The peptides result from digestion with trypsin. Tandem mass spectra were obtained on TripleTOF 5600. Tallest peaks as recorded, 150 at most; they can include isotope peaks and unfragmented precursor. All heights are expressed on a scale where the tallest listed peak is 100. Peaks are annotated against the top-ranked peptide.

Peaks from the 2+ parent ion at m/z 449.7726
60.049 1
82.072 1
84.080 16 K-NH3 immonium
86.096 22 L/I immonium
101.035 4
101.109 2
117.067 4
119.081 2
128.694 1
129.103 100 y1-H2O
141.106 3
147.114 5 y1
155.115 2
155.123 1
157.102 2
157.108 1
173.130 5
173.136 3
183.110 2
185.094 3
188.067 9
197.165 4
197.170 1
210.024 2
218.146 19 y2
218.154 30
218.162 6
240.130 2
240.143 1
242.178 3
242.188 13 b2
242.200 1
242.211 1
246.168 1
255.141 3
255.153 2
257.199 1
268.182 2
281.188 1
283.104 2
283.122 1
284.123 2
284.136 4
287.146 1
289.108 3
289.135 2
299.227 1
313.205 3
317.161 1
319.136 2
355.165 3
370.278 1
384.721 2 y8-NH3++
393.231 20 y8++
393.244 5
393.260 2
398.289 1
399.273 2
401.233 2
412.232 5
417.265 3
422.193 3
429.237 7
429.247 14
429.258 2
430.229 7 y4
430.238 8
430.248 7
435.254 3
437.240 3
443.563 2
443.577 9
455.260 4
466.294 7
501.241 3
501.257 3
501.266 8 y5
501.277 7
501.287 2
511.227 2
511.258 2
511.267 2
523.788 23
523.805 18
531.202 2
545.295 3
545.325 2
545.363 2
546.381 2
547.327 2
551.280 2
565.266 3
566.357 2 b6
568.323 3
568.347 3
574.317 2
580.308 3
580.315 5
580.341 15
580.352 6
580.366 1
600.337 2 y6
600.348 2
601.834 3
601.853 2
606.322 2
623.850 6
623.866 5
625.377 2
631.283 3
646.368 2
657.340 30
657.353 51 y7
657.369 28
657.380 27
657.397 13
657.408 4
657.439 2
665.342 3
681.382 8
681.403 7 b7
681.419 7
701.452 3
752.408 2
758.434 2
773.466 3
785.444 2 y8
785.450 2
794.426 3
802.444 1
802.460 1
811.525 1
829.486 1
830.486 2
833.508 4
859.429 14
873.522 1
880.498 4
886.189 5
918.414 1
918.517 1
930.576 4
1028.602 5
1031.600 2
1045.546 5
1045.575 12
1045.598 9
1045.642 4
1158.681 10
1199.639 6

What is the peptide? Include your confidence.
- LKGVAPDAK (0.99)

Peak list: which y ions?
y1, y2, y4, y5, y6, y7 and y8.